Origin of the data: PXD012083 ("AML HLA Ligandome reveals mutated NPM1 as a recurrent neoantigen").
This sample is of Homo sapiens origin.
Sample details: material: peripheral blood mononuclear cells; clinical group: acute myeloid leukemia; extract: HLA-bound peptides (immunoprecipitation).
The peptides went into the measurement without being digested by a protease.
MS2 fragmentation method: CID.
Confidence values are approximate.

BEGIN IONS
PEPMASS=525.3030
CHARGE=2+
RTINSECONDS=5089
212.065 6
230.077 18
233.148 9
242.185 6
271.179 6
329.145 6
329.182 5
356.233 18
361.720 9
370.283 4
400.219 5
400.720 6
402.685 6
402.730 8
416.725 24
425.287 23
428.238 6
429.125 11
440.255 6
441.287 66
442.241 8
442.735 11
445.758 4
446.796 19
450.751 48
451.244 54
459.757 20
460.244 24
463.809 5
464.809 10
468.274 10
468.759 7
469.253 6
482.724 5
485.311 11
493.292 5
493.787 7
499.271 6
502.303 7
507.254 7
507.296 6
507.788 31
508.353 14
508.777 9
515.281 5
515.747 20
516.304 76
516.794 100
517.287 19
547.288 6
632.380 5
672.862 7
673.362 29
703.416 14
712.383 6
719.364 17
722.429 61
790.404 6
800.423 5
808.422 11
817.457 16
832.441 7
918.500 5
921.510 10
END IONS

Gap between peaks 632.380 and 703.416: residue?
The spacing of 71.036 matches alanine (A), whose residue mass is 71.037.

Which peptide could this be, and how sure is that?
KIKDFANTI
Confidence: high

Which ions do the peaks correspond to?
233.15 y_2
242.19 b_2
329.18 y_3-18
370.28 b_3
400.22 y_4-18
400.72 b_7-17^2+
450.75 b_8-18^2+
451.24 b_8-17^2+
459.76 b_8^2+
468.27 b_4-17
485.31 b_4
516.30 precursor-18^2+
516.79 precursor-17^2+
547.29 y_5-18
632.38 b_5
703.42 b_6
790.40 y_7-18
800.42 b_7-17
808.42 y_7
817.46 b_7
918.50 b_8
921.51 y_8
Looks chimeric with: DNVPRHLSL/2 at m/z 525.79, with b_2 230.08, b_3 329.15, b_6 719.36, y_6 722.43, b_7 832.44